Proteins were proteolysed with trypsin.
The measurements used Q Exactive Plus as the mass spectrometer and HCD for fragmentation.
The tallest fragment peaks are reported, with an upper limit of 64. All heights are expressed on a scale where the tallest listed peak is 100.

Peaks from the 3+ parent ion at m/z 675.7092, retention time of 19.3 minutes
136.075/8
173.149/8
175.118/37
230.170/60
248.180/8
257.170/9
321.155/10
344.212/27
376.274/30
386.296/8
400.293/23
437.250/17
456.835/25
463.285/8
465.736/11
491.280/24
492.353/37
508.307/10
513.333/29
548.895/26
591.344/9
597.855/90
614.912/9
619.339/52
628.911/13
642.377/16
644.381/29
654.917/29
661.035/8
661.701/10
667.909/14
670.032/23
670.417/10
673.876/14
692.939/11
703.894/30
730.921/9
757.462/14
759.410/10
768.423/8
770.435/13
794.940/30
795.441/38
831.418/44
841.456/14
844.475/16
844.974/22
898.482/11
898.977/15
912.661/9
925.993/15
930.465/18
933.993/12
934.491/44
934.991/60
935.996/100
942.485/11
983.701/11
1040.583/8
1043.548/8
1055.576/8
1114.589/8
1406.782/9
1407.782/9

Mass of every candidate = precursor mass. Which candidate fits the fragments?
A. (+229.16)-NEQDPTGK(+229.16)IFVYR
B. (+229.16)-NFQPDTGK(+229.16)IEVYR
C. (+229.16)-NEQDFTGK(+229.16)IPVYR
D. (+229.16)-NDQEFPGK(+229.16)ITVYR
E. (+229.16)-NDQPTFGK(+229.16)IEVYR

B ((+229.16)-NFQPDTGK(+229.16)IEVYR). Match counts for b and y ions: 7 for A, 13 for B, 7 for C, 7 for D and 8 for E.

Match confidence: 0.99
Assignments: y(1) at 175.118; y(3) at 437.250; y(8) 2+ at 597.855; y(10) at 1406.782; y(10) 2+ at 703.894; y(12) 2+ at 841.456; b(1) at 344.212; b(2) at 491.280; b(3) at 619.339; b(5) at 831.418; b(8) 2+ at 673.876; b(10) 2+ at 794.940; b(11) 2+ at 844.475; y(2)-NH3 at 321.155; y(11)-NH3 2+ at 759.410; a(2) at 463.285; a(3) at 591.344; prec-NH3 3+ at 670.032; Imm-Y at 136.075; intact tag at 230.170; b(10) 2+ iso1 at 795.441; b(11) 2+ iso1 at 844.974; y(10) iso1 at 1407.782